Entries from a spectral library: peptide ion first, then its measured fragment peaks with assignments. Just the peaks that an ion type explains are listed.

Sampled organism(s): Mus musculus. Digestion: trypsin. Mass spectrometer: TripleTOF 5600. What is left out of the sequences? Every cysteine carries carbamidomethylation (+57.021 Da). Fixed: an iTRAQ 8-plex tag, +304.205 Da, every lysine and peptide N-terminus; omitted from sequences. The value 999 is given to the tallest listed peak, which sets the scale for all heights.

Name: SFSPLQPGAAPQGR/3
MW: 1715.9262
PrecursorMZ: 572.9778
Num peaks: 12
175.118 473 y1
392.240 229 b1
440.219 169 y4-NH3
457.253 302 y4
528.291 114 y5
539.318 126 b2
599.331 146 y6
608.331 387 b3-H2O
626.338 337 b3
656.350 254 y7
753.407 999 y8
836.477 163 b5
Confidence: 99%

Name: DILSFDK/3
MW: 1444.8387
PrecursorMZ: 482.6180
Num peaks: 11
420.237 999 b1
451.315 284 y1
505.328 84 a2
533.318 295 b2
566.346 178 y2
618.417 27 a3
646.410 82 b3
713.412 46 y3
715.420 33 b4-H2O
733.439 29 b4
800.446 46 y4
Confidence: 99%

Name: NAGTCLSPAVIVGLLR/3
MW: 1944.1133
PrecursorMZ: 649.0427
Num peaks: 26
141.101 146 int(PA-CO)
169.097 303 int(PA)
175.117 253 y1
256.130 119 int(SPA)
268.165 305 int(PAV)
271.179 82 y2-NH3
419.257 647 b1
458.314 107 y4
490.289 209 b2
537.335 94 int(PAVIVG)
547.318 184 b3
557.377 299 y5
630.355 269 b4-H2O
670.456 369 y6
769.525 425 y7
780.398 170 a5
790.374 100 b5-H2O
808.397 372 b5
840.559 309 y8
921.479 148 b6
937.612 999 y9
990.503 204 b7-H2O
1008.505 97 b7
1024.663 209 y10
1137.735 123 y11
1176.589 85 b9
Confidence: 99%

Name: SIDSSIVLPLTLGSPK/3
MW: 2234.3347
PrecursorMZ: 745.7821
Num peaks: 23
183.147 172 int(LP-CO)
211.143 212 int(LP)
215.139 86 int(LT)
294.177 269 int(PLT-H2O)
305.210 108 cleaved tag
312.191 151 int(PLT)
392.239 84 b1
451.320 297 y1
505.324 98 b2
548.364 999 y2
620.354 238 b3
635.404 199 y3
674.410 90 y4-H2O
692.420 308 y4
707.379 98 b4
776.402 338 b5-H2O
794.411 334 b5
805.499 143 y5
889.490 199 b6-H2O
907.492 618 b6
1006.571 91 b7
1116.705 82 y8
1119.648 738 b8
Confidence: 99%